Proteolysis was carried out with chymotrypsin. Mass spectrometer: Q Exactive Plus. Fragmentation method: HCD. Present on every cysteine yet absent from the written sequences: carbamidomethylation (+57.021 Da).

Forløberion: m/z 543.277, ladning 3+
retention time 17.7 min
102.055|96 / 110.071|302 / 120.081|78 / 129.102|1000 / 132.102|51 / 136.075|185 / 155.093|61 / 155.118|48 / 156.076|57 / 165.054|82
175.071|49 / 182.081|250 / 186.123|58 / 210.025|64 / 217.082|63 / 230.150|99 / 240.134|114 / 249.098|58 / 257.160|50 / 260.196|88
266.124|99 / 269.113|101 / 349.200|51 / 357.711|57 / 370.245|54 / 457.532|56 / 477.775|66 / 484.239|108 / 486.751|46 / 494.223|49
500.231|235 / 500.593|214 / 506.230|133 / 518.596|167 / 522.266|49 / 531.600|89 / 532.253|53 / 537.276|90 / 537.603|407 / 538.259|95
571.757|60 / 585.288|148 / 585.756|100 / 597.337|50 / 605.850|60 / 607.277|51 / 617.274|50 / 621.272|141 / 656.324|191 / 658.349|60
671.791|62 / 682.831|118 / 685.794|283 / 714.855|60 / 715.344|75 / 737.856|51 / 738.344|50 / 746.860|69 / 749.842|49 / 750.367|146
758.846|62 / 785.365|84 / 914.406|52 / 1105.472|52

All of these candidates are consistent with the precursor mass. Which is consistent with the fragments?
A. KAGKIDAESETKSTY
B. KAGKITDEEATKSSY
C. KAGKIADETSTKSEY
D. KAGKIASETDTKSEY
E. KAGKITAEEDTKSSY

Answer: B
Count the b and y ions that match: 4 for A, 12 for B, 4 for C, 4 for D and 8 for E.

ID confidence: firm
Identified fragments: y1 (182.081) | y2 (269.113) | y4 (484.239) | y5 (585.288) | y6 (656.324) | y7 (785.365) | y8 (914.406) | y14++ (750.367) | b3 (257.160) | b7++ (357.711) | b9++ (486.751) | b10++ (522.266) | b3-NH3 (240.134) | b3-H2O++ (120.081) | b7-NH3++ (349.200) | precursor-H2O+++ (537.276) | precursor-NH3+++ (537.603) | internal-AGKI (370.245) | Imm-E (102.055) | Imm-Y (136.075)